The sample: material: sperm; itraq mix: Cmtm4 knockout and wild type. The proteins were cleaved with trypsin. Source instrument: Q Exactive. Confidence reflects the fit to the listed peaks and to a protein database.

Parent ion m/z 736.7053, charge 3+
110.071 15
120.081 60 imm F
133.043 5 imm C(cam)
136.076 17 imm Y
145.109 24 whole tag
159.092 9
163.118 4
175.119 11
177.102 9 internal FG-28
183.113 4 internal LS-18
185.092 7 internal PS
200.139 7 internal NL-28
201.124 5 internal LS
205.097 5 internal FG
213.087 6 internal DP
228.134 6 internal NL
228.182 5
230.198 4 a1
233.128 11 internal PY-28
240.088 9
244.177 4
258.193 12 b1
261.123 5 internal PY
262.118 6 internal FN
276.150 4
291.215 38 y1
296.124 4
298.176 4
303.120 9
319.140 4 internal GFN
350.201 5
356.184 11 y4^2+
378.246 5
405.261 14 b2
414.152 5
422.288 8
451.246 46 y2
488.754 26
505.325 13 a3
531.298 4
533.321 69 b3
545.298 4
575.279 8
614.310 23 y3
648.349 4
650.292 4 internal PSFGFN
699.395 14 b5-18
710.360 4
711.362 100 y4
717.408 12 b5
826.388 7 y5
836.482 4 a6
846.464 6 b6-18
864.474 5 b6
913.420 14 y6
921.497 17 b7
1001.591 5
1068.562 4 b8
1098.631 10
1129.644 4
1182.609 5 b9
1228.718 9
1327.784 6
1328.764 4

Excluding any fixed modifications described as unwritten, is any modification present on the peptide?
Yep: an iTRAQ 4-plex tag on the N-terminus, carbamidomethylation on C15 and an iTRAQ 4-plex tag on K16.

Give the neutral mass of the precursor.
2207.094 Da [(m/z − 1.00728) × 3].

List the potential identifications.
(+144.10)-LFQPSFGFNLSDPYC(+57.02)K(+144.10) (very high, 99%)